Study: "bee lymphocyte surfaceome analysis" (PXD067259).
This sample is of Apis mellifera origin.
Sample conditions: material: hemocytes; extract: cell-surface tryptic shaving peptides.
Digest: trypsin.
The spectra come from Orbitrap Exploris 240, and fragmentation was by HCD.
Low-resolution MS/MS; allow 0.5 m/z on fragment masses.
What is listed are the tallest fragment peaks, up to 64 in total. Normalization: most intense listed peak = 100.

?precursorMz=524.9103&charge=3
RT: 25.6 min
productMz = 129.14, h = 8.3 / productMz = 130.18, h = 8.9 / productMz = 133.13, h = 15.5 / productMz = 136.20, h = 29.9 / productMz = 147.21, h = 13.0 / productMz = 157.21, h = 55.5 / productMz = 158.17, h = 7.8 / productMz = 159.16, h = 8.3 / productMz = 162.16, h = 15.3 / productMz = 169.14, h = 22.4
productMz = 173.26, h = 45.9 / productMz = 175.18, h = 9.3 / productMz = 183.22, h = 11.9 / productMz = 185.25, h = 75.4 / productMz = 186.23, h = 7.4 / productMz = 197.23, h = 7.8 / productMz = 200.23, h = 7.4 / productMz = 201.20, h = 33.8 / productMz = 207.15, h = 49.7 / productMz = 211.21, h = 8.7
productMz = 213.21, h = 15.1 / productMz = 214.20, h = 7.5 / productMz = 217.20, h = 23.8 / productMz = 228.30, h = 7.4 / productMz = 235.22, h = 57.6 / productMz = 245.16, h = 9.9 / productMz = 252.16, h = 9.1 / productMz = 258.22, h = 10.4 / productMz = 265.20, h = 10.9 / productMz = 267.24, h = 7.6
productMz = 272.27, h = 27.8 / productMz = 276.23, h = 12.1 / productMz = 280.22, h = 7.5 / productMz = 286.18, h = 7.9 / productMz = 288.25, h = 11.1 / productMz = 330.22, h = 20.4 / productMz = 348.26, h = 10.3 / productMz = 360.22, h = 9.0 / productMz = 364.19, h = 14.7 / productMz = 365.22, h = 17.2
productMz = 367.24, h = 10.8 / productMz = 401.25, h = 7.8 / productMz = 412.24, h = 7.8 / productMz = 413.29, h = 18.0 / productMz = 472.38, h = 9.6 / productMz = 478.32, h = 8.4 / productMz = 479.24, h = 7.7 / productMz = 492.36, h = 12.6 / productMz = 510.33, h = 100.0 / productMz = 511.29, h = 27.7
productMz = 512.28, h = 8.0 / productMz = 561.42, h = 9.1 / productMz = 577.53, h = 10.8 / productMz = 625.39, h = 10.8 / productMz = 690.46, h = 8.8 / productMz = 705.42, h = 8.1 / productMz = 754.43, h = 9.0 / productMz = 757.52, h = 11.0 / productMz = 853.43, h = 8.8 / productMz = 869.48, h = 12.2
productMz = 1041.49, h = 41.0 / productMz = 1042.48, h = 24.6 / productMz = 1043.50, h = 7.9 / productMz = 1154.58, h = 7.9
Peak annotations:
y1: 147.21
y2: 276.23
y3: 413.29
y4: 510.33
y5: 625.39
y6: 754.43
y7: 869.48
y9: 1041.49
y10: 1154.58
b2: 235.22
b3: 348.26
y1-H2O: 129.14
y1-NH3: 130.18
y2-H2O: 258.22
y4-H2O: 492.36
b2-H2O: 217.20
b3-H2O: 330.22
a2: 207.15
a6: 561.42
y4 M+1: 511.29
y9 M+1: 1042.48
Peptide call: FSLALGDDEDPHEK
Confidence in the match: almost certain
Elemental formula: C68H101N17O26
Calculated monoisotopic mass: 1571.7104 Da
Precursor mass error: -0.8 ppm
Share of listed intensity explained: 43%
Backbone bonds with an ion: 11 of 13
Source protein: Plasminogen activator inhibitor 1 RNA-binding protein isoform X1 (409410, A0A7M7R632)
Species: Apis mellifera
Order taken from the database: F1-S2, G6-D7